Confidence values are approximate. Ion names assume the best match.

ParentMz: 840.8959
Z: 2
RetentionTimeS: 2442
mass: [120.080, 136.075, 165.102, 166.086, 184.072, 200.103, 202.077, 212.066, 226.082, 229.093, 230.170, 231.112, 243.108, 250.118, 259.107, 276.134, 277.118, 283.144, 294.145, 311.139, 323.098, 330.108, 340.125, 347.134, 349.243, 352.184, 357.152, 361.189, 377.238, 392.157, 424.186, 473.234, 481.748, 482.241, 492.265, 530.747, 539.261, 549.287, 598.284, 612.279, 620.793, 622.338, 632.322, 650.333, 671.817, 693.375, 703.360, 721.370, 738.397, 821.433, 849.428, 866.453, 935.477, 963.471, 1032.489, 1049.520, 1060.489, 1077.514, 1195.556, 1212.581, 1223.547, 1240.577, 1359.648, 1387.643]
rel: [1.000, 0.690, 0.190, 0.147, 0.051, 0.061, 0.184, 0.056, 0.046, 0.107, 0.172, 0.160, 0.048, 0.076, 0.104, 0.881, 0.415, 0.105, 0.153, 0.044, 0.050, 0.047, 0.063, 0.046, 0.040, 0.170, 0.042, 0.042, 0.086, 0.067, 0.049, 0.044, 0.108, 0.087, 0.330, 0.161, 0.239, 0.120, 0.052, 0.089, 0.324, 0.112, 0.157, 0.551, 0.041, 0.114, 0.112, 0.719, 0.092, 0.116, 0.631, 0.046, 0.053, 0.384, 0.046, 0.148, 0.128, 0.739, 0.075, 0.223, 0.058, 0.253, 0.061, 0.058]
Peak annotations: y(1)+ = 166.09 | y(2)+ = 294.15 | b(1)+ = 377.24 | b(2)+ = 492.27 | b(3)+ = 549.29 | b(4)+ = 650.33 | b(5)+ = 721.37 | b(6)+ = 849.43 | b(7)+ = 963.47 | b(8)+ = 1077.51 | b(9)+ = 1240.58 | b(10)+ = 1387.64 | y(2)-H2O+ = 276.13 | y(2)-NH3+ = 277.12 | y(3)-NH3+ = 424.19 | b(4)-H2O+ = 632.32 | b(5)-H2O+ = 703.36 | b(8)-NH3+ = 1060.49 | b(9)-NH3+ = 1223.55 | a(1)+ = 349.24 | a(4)+ = 622.34 | a(5)+ = 693.38 | a(6)+ = 821.43 | a(7)+ = 935.48 | a(8)+ = 1049.52 | a(9)+ = 1212.58 | a(10)+ = 1359.65 | AQ internal = 200.10 | NN internal = 229.09 | QN internal = 243.11 | YF-CO internal = 283.14 | YF internal = 311.14 | QNN internal = 357.15 | NNY internal = 392.16 | immonium F = 120.08 | immonium Y = 136.08 | intact tag = 230.17
Candidate peptides:
1. [TMT6plex]-FDGTAQNNYFQF - 0.99
Chemical formula: C75[13C]4H106N17[15N]O23
Theoretical neutral mass: 1679.7783 Da
Intensity explained: 77%
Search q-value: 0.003
Precursor neutral mass: 1679.777 Da
Termini: one end was not made by the enzyme

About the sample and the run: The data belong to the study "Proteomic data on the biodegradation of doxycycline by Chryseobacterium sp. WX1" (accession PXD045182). Sample species: Chryseobacterium sp. P567. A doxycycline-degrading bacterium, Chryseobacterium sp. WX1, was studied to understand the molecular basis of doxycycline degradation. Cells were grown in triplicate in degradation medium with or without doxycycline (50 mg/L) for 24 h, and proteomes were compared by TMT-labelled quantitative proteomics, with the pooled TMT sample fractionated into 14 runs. Recorded for this sample: strain: WX1; material: cells; time: 24 h; medium: doxycycline degradation medium. Proteins were digested with trypsin. Fragmentation by HCD; spectra measured on Orbitrap Exploris 480.